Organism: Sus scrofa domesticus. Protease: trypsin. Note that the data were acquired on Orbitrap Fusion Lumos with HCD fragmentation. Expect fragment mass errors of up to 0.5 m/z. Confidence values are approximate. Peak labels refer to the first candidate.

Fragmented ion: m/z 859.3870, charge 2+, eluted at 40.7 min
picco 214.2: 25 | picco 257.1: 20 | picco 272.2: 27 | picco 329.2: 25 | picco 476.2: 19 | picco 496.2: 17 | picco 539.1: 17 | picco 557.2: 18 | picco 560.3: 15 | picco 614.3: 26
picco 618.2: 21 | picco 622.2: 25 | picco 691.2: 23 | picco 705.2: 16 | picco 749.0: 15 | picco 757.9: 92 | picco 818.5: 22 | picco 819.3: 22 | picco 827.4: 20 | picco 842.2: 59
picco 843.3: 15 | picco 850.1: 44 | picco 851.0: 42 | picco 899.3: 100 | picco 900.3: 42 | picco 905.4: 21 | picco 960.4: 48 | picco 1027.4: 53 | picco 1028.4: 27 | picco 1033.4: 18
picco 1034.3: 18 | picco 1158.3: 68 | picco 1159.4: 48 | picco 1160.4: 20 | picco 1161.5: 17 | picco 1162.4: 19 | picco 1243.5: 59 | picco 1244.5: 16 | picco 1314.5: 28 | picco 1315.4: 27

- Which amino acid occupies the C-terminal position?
  R, that is, arginine.

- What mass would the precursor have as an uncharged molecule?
  1716.759 Da. Working: subtract the proton mass 1.00728 from the m/z, then multiply by 2.

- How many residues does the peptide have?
  It has 17 residues.

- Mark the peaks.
  272.2 (y2+); 329.2 (y3+); 557.2 (y5+); 614.3 (y6+); 842.2 (y8+); 899.3 (y9+); 1027.4 (y10+); 1158.3 (y11+); 1314.5 (y13+); 257.1 (b3+); 560.3 (b6+); 691.2 (b7+); 819.3 (b8+); 539.1 (y5-H2O+); 850.1 (parent-H2O++); 843.3 (y8+ 13C); 900.3 (y9+ 13C); 1028.4 (y10+ 13C); 1159.4 (y11+ 13C); 1315.4 (y13+ 13C)

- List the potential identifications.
  GAQM[+15.9949]GVMQGPMGPMGPR 99%

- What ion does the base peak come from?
  You are looking at y9+ at m/z 899.3, which corresponds to the last 9 residues (GPMGPMGPR), charge 1+.

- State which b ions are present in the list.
  b3, b6, b7 and b8.

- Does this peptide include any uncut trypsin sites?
  No, none.

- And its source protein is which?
  Collagen type II alpha 1 chain (COL2A1, A0A8D0WGK8), residues 193 to 209 (other genes whose proteins hold it: 3).